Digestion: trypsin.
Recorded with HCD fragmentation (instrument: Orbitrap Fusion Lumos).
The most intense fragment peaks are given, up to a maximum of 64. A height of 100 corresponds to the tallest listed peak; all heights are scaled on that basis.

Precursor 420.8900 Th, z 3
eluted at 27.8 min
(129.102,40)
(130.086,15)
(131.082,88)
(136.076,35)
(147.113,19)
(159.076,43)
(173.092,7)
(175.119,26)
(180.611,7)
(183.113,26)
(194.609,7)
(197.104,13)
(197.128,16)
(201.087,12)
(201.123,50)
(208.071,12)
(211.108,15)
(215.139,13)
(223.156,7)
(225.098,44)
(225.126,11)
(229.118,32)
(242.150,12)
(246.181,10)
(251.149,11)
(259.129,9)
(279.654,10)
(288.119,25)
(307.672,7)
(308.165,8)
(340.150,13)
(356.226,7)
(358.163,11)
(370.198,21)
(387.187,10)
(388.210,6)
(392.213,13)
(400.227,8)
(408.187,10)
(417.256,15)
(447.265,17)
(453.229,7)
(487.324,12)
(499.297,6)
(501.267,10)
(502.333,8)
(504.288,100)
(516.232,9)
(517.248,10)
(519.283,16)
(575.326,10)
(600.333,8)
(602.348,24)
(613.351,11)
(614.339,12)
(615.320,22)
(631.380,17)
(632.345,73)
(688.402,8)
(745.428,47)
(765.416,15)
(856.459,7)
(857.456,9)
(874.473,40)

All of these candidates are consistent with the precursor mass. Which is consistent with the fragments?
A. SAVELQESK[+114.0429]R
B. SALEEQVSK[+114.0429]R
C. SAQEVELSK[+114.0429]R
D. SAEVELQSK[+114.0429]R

D
Ion matches (b and y): 6 for A, 4 for B, 4 for C and 10 for D.

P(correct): 99%
Labelled peaks:
| m/z | ion |
|---|---|
| 175.119 | y1 |
| 417.256 | y2 |
| 504.288 | y3 |
| 632.345 | y4 |
| 745.428 | y5 |
| 874.473 | y6 |
| 159.076 | b2 |
| 288.119 | b3 |
| 387.187 | b4 |
| 516.232 | b5 |
| 400.227 | y2-NH3 |
| 614.339 | y4-H2O |
| 615.320 | y4-NH3 |
| 307.672 | y4-H2O^2 |
| 308.165 | y4-NH3^2 |
| 856.459 | y6-H2O |
| 131.082 | a2 |
| 173.092 | int. AE-CO |
| 201.087 | int. AE |
| 201.123 | int. EV-CO |
| 211.108 | int. EV-H2O |
| 229.118 | int. EV |
| 242.150 | int. LQ |
| 340.150 | int. EVE-H2O |
| 358.163 | int. EVE |